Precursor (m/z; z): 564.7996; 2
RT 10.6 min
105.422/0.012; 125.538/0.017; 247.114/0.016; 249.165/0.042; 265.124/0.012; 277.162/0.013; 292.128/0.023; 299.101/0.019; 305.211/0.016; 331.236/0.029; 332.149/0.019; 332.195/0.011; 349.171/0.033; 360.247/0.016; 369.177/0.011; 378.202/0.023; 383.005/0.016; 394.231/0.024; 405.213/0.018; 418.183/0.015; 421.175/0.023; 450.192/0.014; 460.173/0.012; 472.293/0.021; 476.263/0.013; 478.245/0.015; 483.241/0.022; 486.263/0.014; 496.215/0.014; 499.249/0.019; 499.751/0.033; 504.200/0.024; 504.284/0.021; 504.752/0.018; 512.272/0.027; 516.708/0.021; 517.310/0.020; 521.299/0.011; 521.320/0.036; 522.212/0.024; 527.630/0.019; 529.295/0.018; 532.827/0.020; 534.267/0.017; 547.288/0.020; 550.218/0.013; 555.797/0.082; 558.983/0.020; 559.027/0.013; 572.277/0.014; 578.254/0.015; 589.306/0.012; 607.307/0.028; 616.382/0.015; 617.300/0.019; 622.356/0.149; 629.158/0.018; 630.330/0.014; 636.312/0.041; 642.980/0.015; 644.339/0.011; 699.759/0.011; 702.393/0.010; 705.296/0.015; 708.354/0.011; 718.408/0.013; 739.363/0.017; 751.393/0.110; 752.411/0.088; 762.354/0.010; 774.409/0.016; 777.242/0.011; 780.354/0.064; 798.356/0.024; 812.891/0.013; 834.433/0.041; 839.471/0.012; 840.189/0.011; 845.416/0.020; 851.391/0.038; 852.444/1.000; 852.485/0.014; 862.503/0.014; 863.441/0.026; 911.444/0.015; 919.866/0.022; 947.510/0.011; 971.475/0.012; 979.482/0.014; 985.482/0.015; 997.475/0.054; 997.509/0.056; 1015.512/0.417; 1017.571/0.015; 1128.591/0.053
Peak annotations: 331.236 = y3; 521.299 = y4; 622.356 = y5; 751.393 = y6; 852.444 = y7; 1015.512 = y8; 378.202 = b3; 798.356 = b6; 911.444 = b7; 504.284 = y4-NH3; 834.433 = y7-H2O; 997.509 = y8-H2O; 499.249 = y8-H2O++; 499.751 = y8-NH3++; 780.354 = b6-H2O; 555.797 = precursor-H2O++; 1128.591 = precursor; 292.128 = internal TW(+3.99); 405.213 = internal TW(+3.99)L
Peptide candidates:
* IYTETW(+3.99)LAK [high]
PTMs: oxidation to kynurenine on W6
Calculated mass: 1127.5863 Da
Error: -1.4 ppm
Matched intensity: 60%
Bond coverage: 7 of 8
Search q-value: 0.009
Precursor neutral mass: 1127.585 Da
Order not fixed by the main ion series: A8-K9

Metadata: The enzyme used for digestion was trypsin. Data were collected with CID fragmentation on timsTOF Pro.